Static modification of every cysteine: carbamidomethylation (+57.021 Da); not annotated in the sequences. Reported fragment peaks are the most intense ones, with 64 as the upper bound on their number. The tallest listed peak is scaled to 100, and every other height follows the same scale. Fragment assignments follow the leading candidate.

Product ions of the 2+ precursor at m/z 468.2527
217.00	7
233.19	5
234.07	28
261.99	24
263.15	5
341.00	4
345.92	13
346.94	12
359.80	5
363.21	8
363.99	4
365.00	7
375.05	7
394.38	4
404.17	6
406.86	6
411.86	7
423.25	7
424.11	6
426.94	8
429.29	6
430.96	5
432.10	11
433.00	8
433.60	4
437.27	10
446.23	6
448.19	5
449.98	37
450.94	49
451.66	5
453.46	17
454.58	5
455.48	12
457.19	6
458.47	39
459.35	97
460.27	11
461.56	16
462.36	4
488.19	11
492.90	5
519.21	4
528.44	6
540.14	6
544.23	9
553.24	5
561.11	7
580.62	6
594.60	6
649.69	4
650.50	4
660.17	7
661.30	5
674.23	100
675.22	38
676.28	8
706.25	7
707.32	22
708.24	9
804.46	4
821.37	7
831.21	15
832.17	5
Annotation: 375.05 -> y3, 488.19 -> y4, 674.23 -> y5, 821.37 -> y6, 448.19 -> b3, 561.11 -> b4, 430.96 -> b3-NH3, 544.23 -> b4-NH3, 234.07 -> a2, 261.99 -> y2 or b2, 459.35 -> precursor-H2O²⁺, 675.22 -> y5 isotope
Assignment: NFWLIDK (0.90)
PTMs: none
Chemical formula: C46H66N10O11
Precursor mass error: -0.4 ppm
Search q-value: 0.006
From protein: Malic enzyme (KP509_22G025900, A0A8T2S3G5)
Species: Ceratopteris richardii
Observed mass: 934.491 Da

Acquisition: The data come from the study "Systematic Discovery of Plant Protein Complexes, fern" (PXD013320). Organism of origin: Ceratopteris richardii. Experimental condition: run type: fraction series; material: frond extract; extract: native extract, size exclusion chromatography. Proteins were subjected to digestion with trypsin. What were the spectra measured on? Orbitrap Fusion. Low-resolution MS/MS; allow 0.5 m/z on fragment masses.